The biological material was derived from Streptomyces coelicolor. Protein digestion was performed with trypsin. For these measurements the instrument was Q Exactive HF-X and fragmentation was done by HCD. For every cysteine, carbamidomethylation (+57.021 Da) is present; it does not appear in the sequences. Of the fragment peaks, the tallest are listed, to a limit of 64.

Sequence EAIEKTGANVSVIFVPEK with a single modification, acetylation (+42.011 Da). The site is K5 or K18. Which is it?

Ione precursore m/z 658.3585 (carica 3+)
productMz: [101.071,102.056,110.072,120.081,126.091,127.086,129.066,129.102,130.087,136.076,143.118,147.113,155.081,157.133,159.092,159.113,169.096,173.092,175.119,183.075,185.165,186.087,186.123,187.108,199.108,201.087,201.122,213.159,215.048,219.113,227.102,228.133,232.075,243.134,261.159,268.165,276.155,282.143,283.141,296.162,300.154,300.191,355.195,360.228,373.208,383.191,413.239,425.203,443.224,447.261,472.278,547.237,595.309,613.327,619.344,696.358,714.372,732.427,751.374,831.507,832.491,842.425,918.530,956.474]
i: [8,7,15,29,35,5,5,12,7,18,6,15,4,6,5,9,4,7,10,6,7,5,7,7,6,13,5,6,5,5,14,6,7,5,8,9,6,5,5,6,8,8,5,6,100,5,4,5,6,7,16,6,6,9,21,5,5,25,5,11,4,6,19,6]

K5 is the modified position, so the peptide reads EAIEK(ac)TGANVSVIFVPEK. Looking at y3 at 373.208, y5 at 619.344 and y6 at 732.427, the match is with K5, not with K18.

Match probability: 0.99
Peaks accounted for: 147.11 [y1 +K] | 276.16 [y2 +E] | 373.21 [y3 +P] | 187.11 [y3²⁺] | 472.28 [y4 +V] | 619.34 [y5 +F] | 732.43 [y6 +I] | 831.51 [y7 +V] | 918.53 [y8 +S] | 201.09 [b2 +EA] | 613.33 [b5 +IEK(ac)] | 714.37 [b6 +T] | 842.43 [b8 +GA] | 956.47 [b9 +N] | 129.10 [y1-H2O] | 130.09 [y1-NH3] | 355.20 [y3-H2O] | 183.08 [b2-H2O] | 296.16 [b3-H2O] | 425.20 [b4-H2O] | 595.31 [b5-H2O] | 696.36 [b6-H2O] | 102.06 [a1] | 173.09 [a2] | 101.07 [GA-CO internal] | 129.07 [GA internal] | 185.17 [VI-CO internal] | 186.09 [AN internal] | 199.11 [PE-CO internal] | 213.16 [VI internal] | 227.10 [PE internal] | 243.13 [IE internal] | 261.16 [IF internal] | 282.14 [EK(ac)-H2O internal] | 300.15 [EK(ac) internal] | 300.19 [SVI internal] | 360.23 [VIF internal] | 413.24 [IEK(ac) internal] | 447.26 [SVIF internal] | 120.08 [F immonium] | 126.09 [K(ac)-NH3 immonium] | 143.12 [K(ac) immonium]